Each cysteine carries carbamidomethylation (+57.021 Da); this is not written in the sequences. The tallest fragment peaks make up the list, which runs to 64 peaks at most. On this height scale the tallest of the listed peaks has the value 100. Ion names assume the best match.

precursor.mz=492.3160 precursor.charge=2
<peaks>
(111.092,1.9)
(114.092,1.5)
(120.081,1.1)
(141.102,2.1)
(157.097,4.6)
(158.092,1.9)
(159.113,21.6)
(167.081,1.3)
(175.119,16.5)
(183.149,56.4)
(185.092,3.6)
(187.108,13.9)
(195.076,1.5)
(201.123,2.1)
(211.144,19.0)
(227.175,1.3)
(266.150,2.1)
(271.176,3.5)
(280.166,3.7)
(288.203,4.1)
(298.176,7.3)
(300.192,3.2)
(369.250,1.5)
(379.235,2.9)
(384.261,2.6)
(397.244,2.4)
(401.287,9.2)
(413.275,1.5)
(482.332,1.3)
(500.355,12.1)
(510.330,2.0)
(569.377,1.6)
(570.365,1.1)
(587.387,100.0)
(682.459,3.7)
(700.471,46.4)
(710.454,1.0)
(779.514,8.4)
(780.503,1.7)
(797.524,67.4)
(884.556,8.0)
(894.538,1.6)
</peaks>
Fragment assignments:
175.119: y1 +R
288.203: y2 +L
401.287: y3 +L
500.355: y4 +V
587.387: y5 +S
700.471: y6 +L
797.524: y7 +P
884.556: y8 +S
187.108: b2 +VS
397.244: b4 +PL
158.092: y1-NH3
271.176: y2-NH3
384.261: y3-NH3
569.377: y5-H2O
570.365: y5-NH3
682.459: y6-H2O
779.514: y7-H2O
780.503: y7-NH3
266.150: b3-H2O
379.235: b4-H2O
159.113: a2
369.250: a4
157.097: internal SP-CO
167.081: internal SP-H2O
183.149: internal PL-CO
185.092: internal SP
201.123: internal LS
211.144: internal PL
227.175: internal LL
280.166: internal SPL-H2O
298.176: internal SPL
300.192: internal LSV
413.275: internal LSVL
510.330: internal PLSVL
Peptide call: VSPLSVLLR
Certainty: near certain, 99%
Chemical formula: C45H82N12O12 | Calculated monoisotopic mass: 982.6175 Da | Share of listed intensity explained: 97% | Cleavages seen: 8 of 8 | Residues the ladder does not order: none

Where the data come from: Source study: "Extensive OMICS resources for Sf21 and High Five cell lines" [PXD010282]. Species in the dataset: Spodoptera frugiperda and Trichoplusia ni. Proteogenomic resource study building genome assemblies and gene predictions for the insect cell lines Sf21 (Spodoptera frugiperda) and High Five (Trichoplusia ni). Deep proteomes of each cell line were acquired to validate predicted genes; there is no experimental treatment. Conditions of this sample: strain: Sf21; material: cells; extract: tryptic peptides, high pH reversed-phase prefractionated; method: MaxQuant Andromeda peak list, HCD FTMS. For digestion, trypsin was used. Processing: isotope clusters collapsed and converted to charge 1; other peaks left as measured.